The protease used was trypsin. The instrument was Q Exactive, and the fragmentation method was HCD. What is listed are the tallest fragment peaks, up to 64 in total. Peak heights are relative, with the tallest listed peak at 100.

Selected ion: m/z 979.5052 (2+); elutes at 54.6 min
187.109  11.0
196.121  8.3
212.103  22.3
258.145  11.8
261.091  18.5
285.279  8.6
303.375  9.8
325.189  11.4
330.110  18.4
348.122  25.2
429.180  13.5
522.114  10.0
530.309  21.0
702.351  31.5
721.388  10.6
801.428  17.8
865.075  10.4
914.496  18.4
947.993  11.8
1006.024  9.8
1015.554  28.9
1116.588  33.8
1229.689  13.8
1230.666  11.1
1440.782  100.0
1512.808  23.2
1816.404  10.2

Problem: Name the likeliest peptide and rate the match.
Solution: MESVAPNLTTLVGDQVGAR
Posterior probability: 99%
Runners-up: none found

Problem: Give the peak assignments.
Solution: 187.109 = internal SV; 212.103 = internal PN; 258.145 = internal SVA; 261.091 = b2; 325.189 = internal PNL; 330.110 = b3-H2O; 348.122 = b3; 429.180 = b4-H2O; 530.309 = y5; 702.351 = y7; 801.428 = y8; 914.496 = y9; 1015.554 = y10; 1116.588 = y11; 1229.689 = y12; 1440.782 = y14